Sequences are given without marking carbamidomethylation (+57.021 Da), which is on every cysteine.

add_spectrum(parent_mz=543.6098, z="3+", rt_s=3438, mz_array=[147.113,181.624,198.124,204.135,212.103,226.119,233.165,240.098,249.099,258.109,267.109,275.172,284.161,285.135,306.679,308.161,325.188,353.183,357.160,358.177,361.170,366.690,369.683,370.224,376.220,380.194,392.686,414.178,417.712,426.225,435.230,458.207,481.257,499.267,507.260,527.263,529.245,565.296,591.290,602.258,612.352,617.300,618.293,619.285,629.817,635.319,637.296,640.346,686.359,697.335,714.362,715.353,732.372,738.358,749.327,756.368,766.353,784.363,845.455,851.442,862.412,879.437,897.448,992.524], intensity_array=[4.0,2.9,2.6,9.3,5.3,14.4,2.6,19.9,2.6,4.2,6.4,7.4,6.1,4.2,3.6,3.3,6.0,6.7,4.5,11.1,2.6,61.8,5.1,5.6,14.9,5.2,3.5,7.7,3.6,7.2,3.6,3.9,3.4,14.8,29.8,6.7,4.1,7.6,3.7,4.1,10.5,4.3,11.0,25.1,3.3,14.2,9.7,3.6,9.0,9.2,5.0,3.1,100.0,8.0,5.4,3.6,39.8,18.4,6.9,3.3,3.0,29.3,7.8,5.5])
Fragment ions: y7 (732.372), y7^2 (366.690), b6-H2O (766.353), y5 (507.260), b7-H2O (879.437), b5-H2O (619.285), b2-H2O (240.098), b6 (784.363), y4 (376.220), PQ internal (226.119), y6 (635.319), y7-NH3^2 (358.177), y6-NH3 (618.293), b5 (637.296), y2 (204.135), y12^2 (686.359), b7 (897.448), EHF internal (414.178), y10^2 (565.296), y3 (275.172), y8 (845.455), b3-H2O (353.183), IEHF internal (527.263), EH internal (267.109), y9 (992.524), IEH internal (380.194), y7-H2O (714.362), PQM internal (357.160), b2 (258.109), HF internal (285.135), PQMTA internal (529.245), y1 (147.113), PQMT internal (458.207), a6 (756.368), b6^2 (392.686), y11^2 (629.817), PQ-CO internal (198.124), EH-H2O internal (249.099)
Match: EQIEHFIPQMTAGK [firm]
Formula: C72H113N19O22S; Precursor error: +2.9 ppm; Share of listed intensity explained: 80%; Cleavages seen: 12 of 13; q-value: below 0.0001; Precursor neutral mass: 1627.808 Da

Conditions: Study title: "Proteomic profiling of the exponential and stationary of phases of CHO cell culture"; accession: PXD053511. Organism of origin: Cricetulus griseus. Recorded for this sample: strain: CHO-K1GS (non-antibody producing); material: cell pellet; medium: CD FortiCHO with 4 mM L-glutamine; treatment: cycloheximide before harvest; dose: 100 µg/ml for 5 min; time: 96 h (exponential phase). Peptides were produced with trypsin as the protease. The instrument was Orbitrap Eclipse, and the fragmentation method was HCD.